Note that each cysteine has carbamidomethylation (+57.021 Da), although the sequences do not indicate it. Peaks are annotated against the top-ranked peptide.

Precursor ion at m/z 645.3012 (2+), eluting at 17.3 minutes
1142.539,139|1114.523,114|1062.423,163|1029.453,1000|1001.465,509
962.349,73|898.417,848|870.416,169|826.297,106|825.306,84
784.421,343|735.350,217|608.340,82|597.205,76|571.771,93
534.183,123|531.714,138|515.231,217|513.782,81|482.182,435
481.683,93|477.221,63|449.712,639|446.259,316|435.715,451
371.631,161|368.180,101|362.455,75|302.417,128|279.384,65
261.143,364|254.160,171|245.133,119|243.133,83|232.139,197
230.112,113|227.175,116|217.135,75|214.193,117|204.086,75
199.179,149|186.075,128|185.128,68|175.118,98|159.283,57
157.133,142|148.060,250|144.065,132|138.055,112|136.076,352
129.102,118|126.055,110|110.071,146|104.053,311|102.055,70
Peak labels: 148.060 -> y1+; 261.143 -> y2+; 254.160 -> b2+; 735.350 -> b7+; 368.180 -> b7++; 898.417 -> b8+; 449.712 -> b8++; 1029.453 -> b9+; 515.231 -> b9++; 1142.539 -> b10+; 571.771 -> b10++; 243.133 -> y2-H2O+; 870.416 -> a8+; 1001.465 -> a9+; 217.135 -> internal-ML-CO; 245.133 -> internal-ML; 102.055 -> imm E; 104.053 -> imm M; 110.071 -> imm H; 136.076 -> imm Y
Putative IDs:
1) RPHETGGYMLE, high, 98%
Modified residues: none | Chemical formula: C55H84N16O18S | Theoretical neutral mass: 1288.5870 Da | Error: +0.6 ppm | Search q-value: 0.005 | Species: Homo sapiens | Order not fixed by the main ion series: R1-P2, H3-G7

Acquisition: Origin (species): Homo sapiens. Conditions of this sample: material: synovial fluid; clinical group: knee osteoarthritis. The protease used was trypsin. Fragmentation was carried out by HCD, with Q Exactive HF-X as the instrument.